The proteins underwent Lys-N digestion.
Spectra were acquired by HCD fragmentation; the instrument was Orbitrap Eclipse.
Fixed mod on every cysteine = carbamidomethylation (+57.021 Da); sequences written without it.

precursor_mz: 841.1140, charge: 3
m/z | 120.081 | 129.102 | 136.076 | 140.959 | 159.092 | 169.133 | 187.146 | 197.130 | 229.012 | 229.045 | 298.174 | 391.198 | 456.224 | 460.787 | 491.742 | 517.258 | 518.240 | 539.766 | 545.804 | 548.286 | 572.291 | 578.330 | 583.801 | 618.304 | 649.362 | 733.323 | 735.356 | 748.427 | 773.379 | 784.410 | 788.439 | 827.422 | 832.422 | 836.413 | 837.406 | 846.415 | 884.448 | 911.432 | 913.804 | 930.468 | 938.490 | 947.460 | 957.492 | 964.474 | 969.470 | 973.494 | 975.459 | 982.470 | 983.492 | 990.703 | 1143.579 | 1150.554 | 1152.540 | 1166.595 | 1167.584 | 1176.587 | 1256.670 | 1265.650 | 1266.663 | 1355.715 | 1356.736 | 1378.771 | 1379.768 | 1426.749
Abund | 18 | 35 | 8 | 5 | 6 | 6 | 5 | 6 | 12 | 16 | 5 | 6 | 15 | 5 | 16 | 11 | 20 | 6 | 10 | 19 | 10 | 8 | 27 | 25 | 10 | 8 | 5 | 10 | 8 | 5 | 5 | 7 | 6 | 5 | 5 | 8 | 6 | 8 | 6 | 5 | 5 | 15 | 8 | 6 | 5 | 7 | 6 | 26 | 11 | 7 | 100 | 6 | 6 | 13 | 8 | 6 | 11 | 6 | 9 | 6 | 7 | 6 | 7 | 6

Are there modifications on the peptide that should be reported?
Nope.

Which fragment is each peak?
169.13: internal PV-CO; 197.13: internal PV; 298.17: internal PVT; 456.22: b10^2; 491.74: b11^2; 517.26: y4; 518.24: b5; 539.77: b12-NH3^2; 548.29: b12^2; 572.29: y10^2; 583.80: b13^2; 618.30: y5; 733.32: y6; 846.42: y7; 911.43: b10; 947.46: y8; 964.47: b11-H2O; 982.47: b11; 1143.58: y10; 1166.60: b13; 1256.67: y11; 1265.65: b14; 1266.66: b14 iso1; 1355.72: y12; 1378.77: b15; 1379.77: b15 iso1; 1426.75: y13

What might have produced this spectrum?
- KNSGMPPGAAAIAVLPVTLDTPMNR, probability 99%

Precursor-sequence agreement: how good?
The computed m/z is 841.1137; the error is therefore +0.4 ppm.

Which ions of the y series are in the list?
y4, y5, y6, y7, y8, y10, y11, y12 and y13.

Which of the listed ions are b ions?
b5, b10, b11, b12, b13, b14 and b15.

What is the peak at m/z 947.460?
The peak at m/z 947.460 is the ion y8, which here means the last 8 residues (TLDTPMNR), charge 1+.